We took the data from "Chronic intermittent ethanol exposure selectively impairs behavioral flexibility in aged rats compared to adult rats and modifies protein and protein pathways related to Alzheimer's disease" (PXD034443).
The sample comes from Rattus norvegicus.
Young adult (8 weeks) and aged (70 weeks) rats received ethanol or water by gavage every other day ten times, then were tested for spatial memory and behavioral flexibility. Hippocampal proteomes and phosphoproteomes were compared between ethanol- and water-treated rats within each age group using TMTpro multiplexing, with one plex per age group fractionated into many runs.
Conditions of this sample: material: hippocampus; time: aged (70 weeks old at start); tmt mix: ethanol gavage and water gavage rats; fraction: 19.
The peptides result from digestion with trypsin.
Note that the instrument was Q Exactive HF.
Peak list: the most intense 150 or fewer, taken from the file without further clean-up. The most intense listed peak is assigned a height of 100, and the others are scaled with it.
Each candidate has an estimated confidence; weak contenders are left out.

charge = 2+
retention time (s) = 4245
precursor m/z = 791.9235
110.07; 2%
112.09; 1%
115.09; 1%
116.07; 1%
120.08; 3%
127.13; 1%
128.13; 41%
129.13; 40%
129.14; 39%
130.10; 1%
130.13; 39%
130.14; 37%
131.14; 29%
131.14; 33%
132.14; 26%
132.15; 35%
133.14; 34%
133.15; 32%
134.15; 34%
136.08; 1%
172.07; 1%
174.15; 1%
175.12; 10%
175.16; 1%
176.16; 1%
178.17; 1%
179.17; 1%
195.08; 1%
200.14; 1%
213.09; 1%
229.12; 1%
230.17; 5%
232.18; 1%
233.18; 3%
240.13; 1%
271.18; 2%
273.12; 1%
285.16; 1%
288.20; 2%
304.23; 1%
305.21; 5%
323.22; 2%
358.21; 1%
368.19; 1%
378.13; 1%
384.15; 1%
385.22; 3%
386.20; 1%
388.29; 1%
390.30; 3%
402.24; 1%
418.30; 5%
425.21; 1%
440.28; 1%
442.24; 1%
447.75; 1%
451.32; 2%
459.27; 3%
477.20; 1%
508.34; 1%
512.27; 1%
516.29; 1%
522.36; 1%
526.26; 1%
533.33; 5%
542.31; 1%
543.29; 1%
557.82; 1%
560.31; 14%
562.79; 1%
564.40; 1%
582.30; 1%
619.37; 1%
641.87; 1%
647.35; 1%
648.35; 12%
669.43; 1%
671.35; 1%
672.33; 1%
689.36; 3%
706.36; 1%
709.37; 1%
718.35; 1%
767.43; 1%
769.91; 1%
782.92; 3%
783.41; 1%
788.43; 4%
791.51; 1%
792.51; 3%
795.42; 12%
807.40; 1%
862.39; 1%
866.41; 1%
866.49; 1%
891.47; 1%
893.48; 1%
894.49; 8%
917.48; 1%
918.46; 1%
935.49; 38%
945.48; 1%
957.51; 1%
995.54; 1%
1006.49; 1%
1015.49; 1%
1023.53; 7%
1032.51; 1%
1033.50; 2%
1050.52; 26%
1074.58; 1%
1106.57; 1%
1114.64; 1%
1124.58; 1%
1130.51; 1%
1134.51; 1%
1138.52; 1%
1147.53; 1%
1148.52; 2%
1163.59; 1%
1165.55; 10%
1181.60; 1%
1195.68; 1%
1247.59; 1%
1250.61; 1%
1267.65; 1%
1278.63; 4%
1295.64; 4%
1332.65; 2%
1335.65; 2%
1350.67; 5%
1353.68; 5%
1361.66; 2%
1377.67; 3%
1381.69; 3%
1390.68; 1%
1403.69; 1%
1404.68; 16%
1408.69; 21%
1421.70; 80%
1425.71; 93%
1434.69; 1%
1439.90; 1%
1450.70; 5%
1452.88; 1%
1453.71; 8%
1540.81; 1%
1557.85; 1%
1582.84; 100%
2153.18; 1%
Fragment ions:
y1 +R 175.12
y2 +I 288.20
y3 +N 402.24
y4 +G 459.27
y5 +T 560.31
y6 +E 689.36
y7 +V 788.43
y8 +F 935.49
y9 +D 1050.52
y10 +D 1165.55
b1 +(tmtpro)-L 418.30
b2 +D 533.33
b3 +D 648.35
b4 +F 795.42
b5 +V 894.49
b6 +E 1023.53
b7 +T 1124.58
b8 +G 1181.60
b9 +N 1295.64
y2-NH3 271.18
y3-NH3 385.22
y4-NH3 442.24
y5-H2O 542.31
y5-NH3 543.29
y6-H2O 671.35
y6-NH3 672.33
y7-NH3++ 386.20
y8-H2O 917.48
y8-NH3 918.46
y9-H2O 1032.51
y9-NH3 1033.50
y10-H2O 1147.53
y10-NH3 1148.52
b7-H2O 1106.57
b8-H2O 1163.59
a1 390.30
a4 767.43
a5 866.49
a6 995.54
a9 1267.65
prec-H2O++ 782.92
prec 1582.84
int(TGN) 273.12
int(GNI) 285.16
int(DDF) 378.13
int(DDFV) 477.20
imm R-NH3 112.09
imm F 120.08
whole tag 305.21
reporter ion 127.13
reporter ion 128.13
reporter ion 129.13
reporter ion 129.14
reporter ion 130.13
reporter ion 130.14
reporter ion 131.14
reporter ion 131.14
reporter ion 132.14
reporter ion 132.15
reporter ion 133.14
reporter ion 133.15
reporter ion 134.15
Proposed sequence: (tmtpro)-LDDFVETGNIR
Confidence in the match: secure
Modified residues: a TMTpro tag on the N-terminus
Chemical formula: C63[13C]7H112N16[15N]2O23
Monoisotopic mass: 1581.8323 Da
Share of listed intensity explained: 70%
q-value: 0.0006